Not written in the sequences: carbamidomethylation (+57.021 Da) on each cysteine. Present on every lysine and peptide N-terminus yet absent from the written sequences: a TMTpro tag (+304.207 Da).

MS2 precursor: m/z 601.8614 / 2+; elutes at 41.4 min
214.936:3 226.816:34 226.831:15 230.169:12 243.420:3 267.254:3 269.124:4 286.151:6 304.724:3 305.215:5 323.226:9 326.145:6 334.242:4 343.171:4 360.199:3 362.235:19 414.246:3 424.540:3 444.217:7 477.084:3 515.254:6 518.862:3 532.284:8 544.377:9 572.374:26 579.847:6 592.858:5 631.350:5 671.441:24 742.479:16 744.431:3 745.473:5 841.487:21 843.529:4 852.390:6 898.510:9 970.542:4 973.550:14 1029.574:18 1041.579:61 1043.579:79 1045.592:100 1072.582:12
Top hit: GPIVATGQR
ID confidence: near certain, 99%
Formula: C46[13C]7H92N14[15N]2O15
Theoretical neutral mass: 1201.7104 Da
Precursor mass error: -1.8 ppm
Share of listed intensity explained: 29%
Cleavages seen: 6 of 8
Protein: Uncharacterized protein (Bd1791, Q6MM53)
Position in protein: 67-75
Organism: Bdellovibrio bacteriovorus
Peak assignments:
y(2)-NH3	286.151
tag ion	305.215
a(1)	334.242
y(3)-NH3	343.171
y(3)	360.199
b(1)	362.235
y(4)-NH3	444.217
y(5)-NH3	515.254
y(5)	532.284
a(3)	544.377
b(3)	572.374
p-H2O++	592.858
y(6)	631.350
b(4)	671.441
b(5)	742.479
y(7)	744.431
y(8)	841.487
b(6)	843.529

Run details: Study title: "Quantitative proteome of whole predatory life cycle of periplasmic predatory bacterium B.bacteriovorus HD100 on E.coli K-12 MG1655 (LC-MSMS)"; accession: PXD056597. The sample originates from Bdellovibrio bacteriovorus HD100. Conditions of this sample: strain: HD100 and K-12 MG1655; material: cell pellet; genotype: wild type; medium: Ca/HEPES buffer. The proteins had been digested by trypsin. The instrument in this experiment was Orbitrap Fusion Lumos.